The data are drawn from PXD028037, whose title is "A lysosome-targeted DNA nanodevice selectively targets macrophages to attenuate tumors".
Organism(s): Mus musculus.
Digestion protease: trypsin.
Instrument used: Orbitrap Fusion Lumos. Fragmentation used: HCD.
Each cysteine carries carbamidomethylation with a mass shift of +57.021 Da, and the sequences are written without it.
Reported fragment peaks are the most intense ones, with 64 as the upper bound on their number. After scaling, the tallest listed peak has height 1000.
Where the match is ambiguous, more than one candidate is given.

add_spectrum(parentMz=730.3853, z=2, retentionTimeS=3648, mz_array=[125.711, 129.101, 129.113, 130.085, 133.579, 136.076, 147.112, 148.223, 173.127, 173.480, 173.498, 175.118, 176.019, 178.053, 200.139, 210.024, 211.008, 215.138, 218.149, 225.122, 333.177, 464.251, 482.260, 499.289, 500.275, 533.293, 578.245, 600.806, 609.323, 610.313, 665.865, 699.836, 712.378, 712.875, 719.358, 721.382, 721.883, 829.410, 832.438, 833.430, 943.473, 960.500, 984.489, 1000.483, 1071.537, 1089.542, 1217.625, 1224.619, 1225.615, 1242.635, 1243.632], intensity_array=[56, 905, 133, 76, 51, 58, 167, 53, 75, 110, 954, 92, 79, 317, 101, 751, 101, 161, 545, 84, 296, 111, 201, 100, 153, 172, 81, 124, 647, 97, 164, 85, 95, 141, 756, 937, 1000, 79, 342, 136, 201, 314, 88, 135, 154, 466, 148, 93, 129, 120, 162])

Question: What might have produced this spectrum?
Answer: ELKEQLGESIDAK
Confidence in the match: 99%

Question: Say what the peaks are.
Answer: 129.10 is y1-H2O | 130.09 is y1-NH3 | 147.11 is y1 | 200.14 is y2-H2O | 215.14 is a2 | 218.15 is y2 | 225.12 is b2-H2O | 333.18 is y3 | 482.26 is b4-H2O | 499.29 is internal LKEQ | 500.28 is b4 | 533.29 is y5 | 600.81 is y11-NH3++ | 609.32 is y11++ | 610.31 is b5-H2O | 665.87 is y12++ | 719.36 is y7 | 721.38 is p-H2O++ | 721.88 is p-H2O++ iso1 | 832.44 is y8 | 943.47 is y9-NH3 | 960.50 is y9 | 1071.54 is y10-H2O | 1089.54 is y10 | 1217.63 is y11 | 1224.62 is b11-H2O | 1225.62 is b11-H2O iso1 | 1242.64 is b11 | 1243.63 is b11 iso1

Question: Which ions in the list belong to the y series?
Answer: y1, y2, y3, y5, y7, y8, y9, y10, y11 and y12.

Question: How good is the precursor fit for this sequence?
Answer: The calculated value is m/z 730.3856, and the resulting error is -0.4 ppm.

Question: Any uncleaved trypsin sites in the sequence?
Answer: Total missed: 1 (after K3).

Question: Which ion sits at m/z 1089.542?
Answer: m/z 1089.542 corresponds to y10, i.e. the last 10 residues (EQLGESIDAK), charge 1+.